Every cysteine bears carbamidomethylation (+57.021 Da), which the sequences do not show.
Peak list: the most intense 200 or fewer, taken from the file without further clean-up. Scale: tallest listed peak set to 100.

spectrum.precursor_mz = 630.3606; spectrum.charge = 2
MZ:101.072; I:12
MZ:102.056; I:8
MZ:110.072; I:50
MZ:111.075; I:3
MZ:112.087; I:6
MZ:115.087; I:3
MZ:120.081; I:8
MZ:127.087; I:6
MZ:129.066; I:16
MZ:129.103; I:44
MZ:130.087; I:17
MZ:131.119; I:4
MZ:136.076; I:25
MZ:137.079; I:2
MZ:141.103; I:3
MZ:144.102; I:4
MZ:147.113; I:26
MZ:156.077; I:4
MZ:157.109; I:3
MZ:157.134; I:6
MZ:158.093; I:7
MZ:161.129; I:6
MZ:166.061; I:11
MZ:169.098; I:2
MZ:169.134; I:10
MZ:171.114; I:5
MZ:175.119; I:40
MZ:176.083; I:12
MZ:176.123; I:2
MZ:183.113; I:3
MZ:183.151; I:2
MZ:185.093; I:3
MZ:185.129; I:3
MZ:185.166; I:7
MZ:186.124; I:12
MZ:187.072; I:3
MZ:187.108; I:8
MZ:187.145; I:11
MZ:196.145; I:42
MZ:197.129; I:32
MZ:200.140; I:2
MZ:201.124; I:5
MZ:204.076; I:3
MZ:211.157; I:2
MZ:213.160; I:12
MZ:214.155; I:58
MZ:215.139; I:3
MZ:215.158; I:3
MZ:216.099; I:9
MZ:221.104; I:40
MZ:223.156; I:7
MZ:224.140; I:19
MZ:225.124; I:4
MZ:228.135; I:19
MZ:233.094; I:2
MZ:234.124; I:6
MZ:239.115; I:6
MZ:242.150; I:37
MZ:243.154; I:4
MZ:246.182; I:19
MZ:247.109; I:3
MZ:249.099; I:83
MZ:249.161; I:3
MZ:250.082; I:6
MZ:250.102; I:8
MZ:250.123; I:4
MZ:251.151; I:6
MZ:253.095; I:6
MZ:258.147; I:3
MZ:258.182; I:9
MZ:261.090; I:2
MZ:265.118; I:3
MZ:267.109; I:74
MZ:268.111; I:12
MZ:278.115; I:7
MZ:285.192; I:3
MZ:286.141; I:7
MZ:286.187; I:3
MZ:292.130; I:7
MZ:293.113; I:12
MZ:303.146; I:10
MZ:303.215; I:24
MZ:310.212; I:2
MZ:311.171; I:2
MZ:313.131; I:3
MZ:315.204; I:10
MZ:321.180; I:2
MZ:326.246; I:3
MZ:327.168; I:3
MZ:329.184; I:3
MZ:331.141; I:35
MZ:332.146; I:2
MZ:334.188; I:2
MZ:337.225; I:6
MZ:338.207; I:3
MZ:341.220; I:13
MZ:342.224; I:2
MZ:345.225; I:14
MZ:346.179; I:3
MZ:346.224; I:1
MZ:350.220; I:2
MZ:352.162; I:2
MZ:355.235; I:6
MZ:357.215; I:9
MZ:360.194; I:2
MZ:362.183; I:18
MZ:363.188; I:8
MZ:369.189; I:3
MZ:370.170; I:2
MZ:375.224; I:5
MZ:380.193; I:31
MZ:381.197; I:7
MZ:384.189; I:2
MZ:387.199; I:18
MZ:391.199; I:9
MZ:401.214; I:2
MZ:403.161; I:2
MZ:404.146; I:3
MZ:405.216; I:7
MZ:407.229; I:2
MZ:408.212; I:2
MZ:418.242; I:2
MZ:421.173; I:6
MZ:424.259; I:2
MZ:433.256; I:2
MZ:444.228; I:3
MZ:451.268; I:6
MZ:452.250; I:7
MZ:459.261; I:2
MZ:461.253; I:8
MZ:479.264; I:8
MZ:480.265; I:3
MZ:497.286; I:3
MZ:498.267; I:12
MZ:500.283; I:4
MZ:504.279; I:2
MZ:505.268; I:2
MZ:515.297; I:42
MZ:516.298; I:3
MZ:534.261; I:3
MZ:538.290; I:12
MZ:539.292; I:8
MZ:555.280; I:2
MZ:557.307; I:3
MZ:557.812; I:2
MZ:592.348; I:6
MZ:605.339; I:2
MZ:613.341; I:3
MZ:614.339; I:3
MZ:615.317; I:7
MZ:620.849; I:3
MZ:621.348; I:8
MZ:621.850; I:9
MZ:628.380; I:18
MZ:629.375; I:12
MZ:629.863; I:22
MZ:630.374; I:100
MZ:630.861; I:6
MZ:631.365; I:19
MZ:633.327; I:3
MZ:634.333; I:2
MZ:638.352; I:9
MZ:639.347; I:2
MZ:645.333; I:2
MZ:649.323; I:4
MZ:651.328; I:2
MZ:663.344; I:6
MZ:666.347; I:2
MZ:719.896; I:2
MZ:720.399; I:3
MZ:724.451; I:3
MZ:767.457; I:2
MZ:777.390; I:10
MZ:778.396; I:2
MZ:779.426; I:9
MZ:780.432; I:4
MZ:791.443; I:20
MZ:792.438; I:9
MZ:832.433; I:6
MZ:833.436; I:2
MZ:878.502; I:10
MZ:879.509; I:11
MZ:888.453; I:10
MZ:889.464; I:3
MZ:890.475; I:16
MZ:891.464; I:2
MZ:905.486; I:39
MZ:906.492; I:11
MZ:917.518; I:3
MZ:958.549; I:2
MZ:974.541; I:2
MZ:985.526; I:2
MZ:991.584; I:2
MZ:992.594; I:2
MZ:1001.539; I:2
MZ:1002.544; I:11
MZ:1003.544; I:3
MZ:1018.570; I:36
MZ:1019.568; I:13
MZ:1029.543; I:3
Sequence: QIINYLPDRK (99%)
Molecular formula: C57H94N16O16 | Calculated monoisotopic mass: 1258.7034 Da | Error: +2.6 ppm | Matched intensity: 30% | Backbone bonds with an ion: 8 of 9 | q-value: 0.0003 | From protein: ATP-dependent RNA helicase cyt-19, mitochondrial (cyt-19, Q1K8F7) | Residues: 257-266 | Protein's organism: Neurospora crassa | Observed mass: 1258.707 Da | Residues whose order the peaks leave open: Q1-I2
Peak assignments: 214.16 [a2]; 129.10 [y1-H2O]; 515.30 [y4]; 905.49 [y7]; 242.15 [b2]; 1018.57 [y8]; 147.11 [y1]; 136.08 [immonium Y]; 303.22 [y2]; 791.44 [y6]; 224.14 [b2-H2O]; 628.38 [y5]; 130.09 [y1-NH3]; 1019.57 [y8 13C]; 341.22 [internal IIN]; 101.07 [a1]; 498.27 [y4-NH3]; 906.49 [y7 13C]; 888.45 [y7-NH3]; 391.20 [internal INY]; 621.85 [p-NH3++]; 452.25 [b4-NH3]; 615.32 [b5-NH3]; 112.09 [immonium R-NH3]; 451.27 [b4-H2O]; 355.24 [b3]; 337.23 [b3-H2O]; 243.15 [b2 13C]; 225.12 [b2-NH3]; 516.30 [y4 13C]; 889.46 [y7-NH3 13C]; 369.19 [internal PDR]; 557.31 [b9++]; 215.16 [a2 13C]; 286.19 [y2-NH3]; 338.21 [b3-NH3]; 497.29 [y4-H2O]; 342.22 [internal IIN 13C]; 137.08 [immonium Y 13C]; 504.28 [internal IINY]; 557.81 [b9++ 13C]; 1001.54 [y8-NH3]; 401.21 [y3-NH3]; 418.24 [y3]

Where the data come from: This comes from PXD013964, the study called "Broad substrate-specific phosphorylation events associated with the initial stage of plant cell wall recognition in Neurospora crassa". The specimen is from Neurospora crassa. Sample conditions: strain: FGSC 2489; genotype: wild type; medium: Vogel's salts, pre-grown on 2% sucrose; treatment: cellobiose; dose: 0.5%; time: 2 minute. The digestion used trypsin. The data come from Q Exactive.